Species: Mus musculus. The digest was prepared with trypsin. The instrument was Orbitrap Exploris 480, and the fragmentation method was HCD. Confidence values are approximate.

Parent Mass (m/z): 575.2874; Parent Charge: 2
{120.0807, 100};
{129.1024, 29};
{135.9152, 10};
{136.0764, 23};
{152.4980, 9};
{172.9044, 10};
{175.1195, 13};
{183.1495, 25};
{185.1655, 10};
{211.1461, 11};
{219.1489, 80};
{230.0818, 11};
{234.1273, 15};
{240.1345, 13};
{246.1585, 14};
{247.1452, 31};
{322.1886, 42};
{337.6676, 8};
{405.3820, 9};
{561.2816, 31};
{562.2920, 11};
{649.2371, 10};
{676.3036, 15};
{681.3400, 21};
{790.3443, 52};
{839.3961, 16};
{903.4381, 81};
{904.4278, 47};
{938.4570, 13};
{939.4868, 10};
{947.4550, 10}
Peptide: FVLNDWEAR - almost certain
Explained intensity: 60%
Bonds covered: 6 of 8
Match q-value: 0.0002
Protein's organism: Mus musculus
Explained peaks:
{120.0807, 100} imm F;
{129.1024, 29} ?;
{135.9152, 10} ?;
{136.0764, 23} ?;
{152.4980, 9} ?;
{172.9044, 10} ?;
{175.1195, 13} y1;
{183.1495, 25} ?;
{185.1655, 10} ?;
{211.1461, 11} ?;
{219.1489, 80} a2;
{230.0818, 11} ?;
{234.1273, 15} ?;
{240.1345, 13} ?;
{246.1585, 14} y2;
{247.1452, 31} b2;
{322.1886, 42} ?;
{337.6676, 8} ?;
{405.3820, 9} ?;
{561.2816, 31} y4;
{562.2920, 11} ?;
{649.2371, 10} ?;
{676.3036, 15} y5;
{681.3400, 21} ?;
{790.3443, 52} y6;
{839.3961, 16} ?;
{903.4381, 81} y7;
{904.4278, 47} b7;
{938.4570, 13} ?;
{939.4868, 10} ?;
{947.4550, 10} ?